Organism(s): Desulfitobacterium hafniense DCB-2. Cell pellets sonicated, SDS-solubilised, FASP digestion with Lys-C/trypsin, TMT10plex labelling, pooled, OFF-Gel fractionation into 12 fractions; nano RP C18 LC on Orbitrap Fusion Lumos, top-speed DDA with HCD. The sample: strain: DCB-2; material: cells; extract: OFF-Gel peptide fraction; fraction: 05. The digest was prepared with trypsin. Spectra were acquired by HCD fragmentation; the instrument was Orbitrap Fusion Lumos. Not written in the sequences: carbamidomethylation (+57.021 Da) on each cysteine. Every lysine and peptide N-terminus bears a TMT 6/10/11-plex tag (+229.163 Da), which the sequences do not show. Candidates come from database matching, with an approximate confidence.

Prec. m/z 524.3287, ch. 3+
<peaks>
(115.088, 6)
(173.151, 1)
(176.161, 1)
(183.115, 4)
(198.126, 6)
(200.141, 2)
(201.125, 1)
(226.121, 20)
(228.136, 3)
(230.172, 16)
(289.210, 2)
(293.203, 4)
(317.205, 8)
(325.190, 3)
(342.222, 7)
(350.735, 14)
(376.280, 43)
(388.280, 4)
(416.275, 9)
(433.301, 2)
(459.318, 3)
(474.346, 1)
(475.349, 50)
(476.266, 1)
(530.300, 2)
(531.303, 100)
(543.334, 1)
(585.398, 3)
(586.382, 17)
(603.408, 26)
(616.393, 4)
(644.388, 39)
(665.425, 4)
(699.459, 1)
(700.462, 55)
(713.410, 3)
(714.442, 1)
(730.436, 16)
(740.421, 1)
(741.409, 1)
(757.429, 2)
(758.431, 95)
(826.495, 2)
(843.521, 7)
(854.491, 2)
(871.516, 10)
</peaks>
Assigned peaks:
531.30 b3
758.43 b5
700.46 y4
475.35 y2
376.28 y1
644.39 b4
603.41 y3
226.12 int(PQ)
586.38 y3-NH3
730.44 a5
230.17 whole tag
350.74 y4 2+
871.52 b6
416.28 b2
317.21 b1
342.22 y4-NH3 2+
843.52 a6
198.13 int(PQ-CO)
388.28 a2
616.39 a4
325.19 int(NLP)
228.14 int(IN)
585.40 y3-H2O
289.21 a1
200.14 int(IN-CO)
854.49 b6-NH3
740.42 b5-H2O
741.41 b5-NH3
Interpretation: SVDINLPQVK
Conf.: 99%
Molecular formula: C65[13C]8H125N15[15N]2O20
Cleavages seen: 9 of 9
Taxon: Desulfitobacterium hafniense
Measured neutral mass: 1569.964 Da
Termini: one end was not made by the enzyme